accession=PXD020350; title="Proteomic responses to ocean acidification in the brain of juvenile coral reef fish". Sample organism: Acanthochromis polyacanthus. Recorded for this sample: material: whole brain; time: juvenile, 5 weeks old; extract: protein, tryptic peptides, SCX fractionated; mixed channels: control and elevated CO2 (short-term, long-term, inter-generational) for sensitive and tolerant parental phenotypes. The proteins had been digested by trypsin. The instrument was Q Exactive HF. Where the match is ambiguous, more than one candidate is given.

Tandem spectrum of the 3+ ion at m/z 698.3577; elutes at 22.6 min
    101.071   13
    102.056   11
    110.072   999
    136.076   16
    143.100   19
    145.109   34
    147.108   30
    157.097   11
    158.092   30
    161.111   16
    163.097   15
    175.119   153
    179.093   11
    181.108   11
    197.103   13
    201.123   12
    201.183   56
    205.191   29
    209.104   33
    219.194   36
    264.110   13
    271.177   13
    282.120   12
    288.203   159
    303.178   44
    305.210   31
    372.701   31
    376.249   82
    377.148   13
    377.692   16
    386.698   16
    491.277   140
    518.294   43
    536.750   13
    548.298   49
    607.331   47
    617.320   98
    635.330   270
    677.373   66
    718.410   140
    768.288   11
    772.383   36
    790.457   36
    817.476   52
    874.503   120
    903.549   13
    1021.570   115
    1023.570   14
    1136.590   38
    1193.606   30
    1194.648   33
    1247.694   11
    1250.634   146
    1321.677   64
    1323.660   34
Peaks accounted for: 110.072 -> immonium H | 635.330 -> b4 | 288.203 -> y2 | 175.119 -> y1 | 1250.634 -> y12 | 718.410 -> y6 | 491.277 -> b2 | 874.503 -> y8 | 1021.570 -> y9 | 617.320 -> b4-18 | 376.249 -> b1 | 1321.677 -> y13 | 817.476 -> y7 | 548.298 -> b3 | 607.331 -> a4 | 518.294 -> y4 | 1136.590 -> y10 | 772.383 -> b5 | 209.104 -> internal HA | 305.210 -> tag ion | 1193.606 -> y11 | 158.092 -> y1-17 | 377.692 -> b5-18^2 | 386.698 -> b5^2 | 264.110 -> internal GSH-18 | 377.148 -> internal GGDF | 536.750 -> b9^2 | 271.177 -> y2-17 | 201.123 -> internal VT | 282.120 -> internal GSH | 181.108 -> internal HA-28 | 157.097 -> internal GV | 102.056 -> immonium E
Best candidate: [iTRAQ8plex]-ADGSHAGGDFGVTVTELR
P(correct): 99%
Lower-ranked matches: none found
Precursor mass error: +1.0 ppm
Share of listed intensity explained: 84%
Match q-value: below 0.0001
Source protein: Calcium-transporting ATPase (A0A3Q1EGS4)
Protein positions: 25-42
Species: Acanthochromis polyacanthus
Order not fixed by the main ion series: T13-V14, T15-E16